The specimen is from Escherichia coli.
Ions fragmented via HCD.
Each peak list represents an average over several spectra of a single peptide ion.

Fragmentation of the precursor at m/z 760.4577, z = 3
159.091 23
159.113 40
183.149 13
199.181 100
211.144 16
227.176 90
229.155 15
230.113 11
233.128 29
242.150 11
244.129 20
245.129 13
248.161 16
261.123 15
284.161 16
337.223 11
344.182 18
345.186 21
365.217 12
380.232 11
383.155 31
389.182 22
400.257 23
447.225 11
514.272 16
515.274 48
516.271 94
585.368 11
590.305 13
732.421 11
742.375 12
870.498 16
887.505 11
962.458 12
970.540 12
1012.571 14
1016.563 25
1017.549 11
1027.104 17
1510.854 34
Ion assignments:
y2 +TK 248.161
y7^2+ 380.232
y8 +Q 887.505
y9 +E 1016.563
y14 1510.854
y18^2+ 970.540
y19^2+ +L 1027.104
b2 +LL 227.176
y8-17 870.498
a2 199.181
y9 M+1 1017.549
First choice: LLLSTIKPIGQVEQPTTLVTK, highly likely, 90%
Mods: none | Molecular formula: C104H183N25O31 | Calculated monoisotopic mass: 2278.3512 Da | Matched intensity: 36% | Order not fixed by the main ion series: S4-K7, P8-V12, P15-V19, T20-K21